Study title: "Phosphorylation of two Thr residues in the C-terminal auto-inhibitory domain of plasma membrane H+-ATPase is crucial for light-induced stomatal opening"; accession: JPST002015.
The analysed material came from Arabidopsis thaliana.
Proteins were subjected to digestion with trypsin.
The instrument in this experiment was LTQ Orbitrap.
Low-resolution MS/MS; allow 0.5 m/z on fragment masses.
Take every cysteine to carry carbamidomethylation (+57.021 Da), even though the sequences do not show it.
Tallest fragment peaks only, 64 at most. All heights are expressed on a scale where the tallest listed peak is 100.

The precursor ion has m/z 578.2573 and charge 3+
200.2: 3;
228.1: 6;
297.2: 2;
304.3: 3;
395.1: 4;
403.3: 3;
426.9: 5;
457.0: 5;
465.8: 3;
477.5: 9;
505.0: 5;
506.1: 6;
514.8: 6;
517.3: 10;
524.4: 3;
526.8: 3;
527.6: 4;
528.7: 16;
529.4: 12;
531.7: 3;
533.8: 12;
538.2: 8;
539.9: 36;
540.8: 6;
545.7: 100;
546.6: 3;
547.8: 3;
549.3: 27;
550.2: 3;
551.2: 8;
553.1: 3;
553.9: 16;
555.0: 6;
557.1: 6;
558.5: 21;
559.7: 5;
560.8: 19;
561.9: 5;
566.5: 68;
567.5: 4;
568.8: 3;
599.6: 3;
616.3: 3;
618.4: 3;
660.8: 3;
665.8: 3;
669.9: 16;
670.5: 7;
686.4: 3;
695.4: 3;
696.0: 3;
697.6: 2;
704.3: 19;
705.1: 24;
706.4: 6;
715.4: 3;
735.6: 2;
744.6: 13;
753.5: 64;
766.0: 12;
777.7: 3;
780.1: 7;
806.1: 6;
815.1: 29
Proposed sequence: NLS[+79.9663]GKAETM[+15.9949]STNVER
Estimated probability: 98%
PTMs: phosphorylation on S3 and oxidation on M9; Molecular formula: C65H114N21O30PS; Calculated monoisotopic mass: 1731.7499 Da; Error: +0.1 ppm
Assigned peaks:
517.3 y4
705.1 y6
477.5 y8++
669.9 y12++
753.5 y13++
228.1 b2
780.1 b7
558.5 b10++
704.3 y13-H3PO4++
553.1 b6-H3PO4
465.8 b9-H3PO4++
549.3 b10-H2O++
545.7 precursor-H3PO4+++